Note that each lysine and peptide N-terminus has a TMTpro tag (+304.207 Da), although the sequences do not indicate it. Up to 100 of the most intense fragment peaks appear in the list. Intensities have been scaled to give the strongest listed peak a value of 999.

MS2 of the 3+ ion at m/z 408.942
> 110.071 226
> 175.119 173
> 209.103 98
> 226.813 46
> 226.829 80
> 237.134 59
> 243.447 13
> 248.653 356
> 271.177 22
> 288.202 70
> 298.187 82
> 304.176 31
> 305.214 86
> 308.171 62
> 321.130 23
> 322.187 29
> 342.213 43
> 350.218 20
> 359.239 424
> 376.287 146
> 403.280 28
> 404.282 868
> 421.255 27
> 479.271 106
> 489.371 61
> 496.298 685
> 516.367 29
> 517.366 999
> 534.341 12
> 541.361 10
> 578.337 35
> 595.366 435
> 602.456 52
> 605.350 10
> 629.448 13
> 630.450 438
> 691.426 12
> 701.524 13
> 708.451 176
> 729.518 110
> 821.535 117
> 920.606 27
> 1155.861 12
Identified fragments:
- 517.366: b2
- 404.282: b1
- 496.298: y4
- 630.450: b3
- 595.366: y5
- 359.239: y3
- 248.653: y4^2+
- 110.071: imm. H
- 708.451: y6
- 175.119: y1
- 376.287: a1
- 821.535: y7
- 729.518: b4
- 479.271: y4-NH3
- 209.103: internal-HA
- 305.214: whole tag
- 298.187: y5^2+
- 288.202: y2
- 308.171: internal-VHA
- 489.371: a2
- 237.134: internal-VH
- 602.456: a3
- 342.213: y3-NH3
- 578.337: y5-NH3
- 322.187: internal-HAL
- 421.255: internal-IVHA
- 271.177: y2-NH3
- 350.218: internal-IVH
- 701.524: a4
- 691.426: y6-NH3
Match: VIIVHALR
How sure: near certain, 99%
Monoisotopic mass: 1223.8039 Da
Observed mass: 1223.804 Da
Order not fixed by the main ion series: none

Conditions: The protease here was trypsin. Mass spectrometer: Orbitrap Fusion Lumos.